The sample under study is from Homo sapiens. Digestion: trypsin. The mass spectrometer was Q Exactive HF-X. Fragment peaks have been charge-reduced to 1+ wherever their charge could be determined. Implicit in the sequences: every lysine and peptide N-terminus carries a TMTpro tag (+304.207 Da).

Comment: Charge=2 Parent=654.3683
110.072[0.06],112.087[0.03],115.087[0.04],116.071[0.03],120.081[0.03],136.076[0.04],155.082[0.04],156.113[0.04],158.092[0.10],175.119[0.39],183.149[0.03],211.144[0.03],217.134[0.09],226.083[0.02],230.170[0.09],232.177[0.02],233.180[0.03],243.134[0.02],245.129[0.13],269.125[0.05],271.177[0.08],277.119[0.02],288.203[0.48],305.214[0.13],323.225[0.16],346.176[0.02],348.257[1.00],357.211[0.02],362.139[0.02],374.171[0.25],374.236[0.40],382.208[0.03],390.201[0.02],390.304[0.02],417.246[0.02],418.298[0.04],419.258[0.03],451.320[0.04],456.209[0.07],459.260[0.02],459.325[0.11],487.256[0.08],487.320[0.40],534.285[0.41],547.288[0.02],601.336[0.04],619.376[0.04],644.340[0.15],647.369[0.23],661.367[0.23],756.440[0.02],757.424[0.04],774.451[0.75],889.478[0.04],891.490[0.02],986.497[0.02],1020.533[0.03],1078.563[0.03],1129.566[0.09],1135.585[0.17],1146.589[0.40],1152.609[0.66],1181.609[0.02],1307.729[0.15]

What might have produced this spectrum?
NDIPFELR
Confidence: 0.99

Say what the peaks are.
R-NH3 immonium 112.087; F immonium 120.081; y1-NH3 158.092; y1 175.119; y2-NH3 271.177; y2 288.203; tag ion 305.214; internal PFE 374.171; internal FEL 390.201; y3 417.246; b1 419.258; internal IPFE 487.256; b2 534.285; y4-NH3 547.288; a3 619.376; y5-NH3 644.340; b3 647.369; y5 661.367; y6-H2O 756.440; y6-NH3 757.424; y6 774.451; y7 889.478; b5 891.490; b6 1020.533; prec 1307.729

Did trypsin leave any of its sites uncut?
Zero missed sites.

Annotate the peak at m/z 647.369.
That peak, m/z 647.369, is b3: the first 3 residues (NDI), charge 1+.

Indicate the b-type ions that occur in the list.
b1, b2, b3, b5 and b6.

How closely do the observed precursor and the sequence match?
+1.1 ppm, based on a calculated m/z of 654.3676.